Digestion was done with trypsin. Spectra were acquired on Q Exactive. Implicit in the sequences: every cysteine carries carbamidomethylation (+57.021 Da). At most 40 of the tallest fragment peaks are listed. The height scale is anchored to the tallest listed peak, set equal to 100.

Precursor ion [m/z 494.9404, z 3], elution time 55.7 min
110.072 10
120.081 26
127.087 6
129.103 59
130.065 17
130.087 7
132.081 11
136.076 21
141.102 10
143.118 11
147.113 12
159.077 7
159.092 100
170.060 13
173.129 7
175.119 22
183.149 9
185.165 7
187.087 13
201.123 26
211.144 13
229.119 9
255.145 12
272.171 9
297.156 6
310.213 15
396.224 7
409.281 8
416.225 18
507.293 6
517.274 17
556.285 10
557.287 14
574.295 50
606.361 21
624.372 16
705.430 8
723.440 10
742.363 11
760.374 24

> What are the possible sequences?
EGKPLVVWGTGSPR
Assignment confidence: 99%

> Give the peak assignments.
159.077 (a_2); 159.092 (imm W); 175.119 (y_1); 183.149 (int PL-CO); 211.144 (int PL); 255.145 (y_2-NH3); 272.171 (y_2); 297.156 (b_3-H2O); 310.213 (int PLV); 409.281 (int PLVV); 416.225 (y_4); 507.293 (b_5-H2O); 517.274 (y_5); 556.285 (y_6-H2O); 574.295 (y_6); 606.361 (b_6-H2O); 624.372 (b_6); 705.430 (b_7-H2O); 723.440 (b_7); 742.363 (y_7-H2O); 760.374 (y_7)

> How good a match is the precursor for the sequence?
Using the theoretical m/z of 494.9403, one obtains an error of +0.2 ppm.

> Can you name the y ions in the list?
y1, y2, y4, y5, y6 and y7.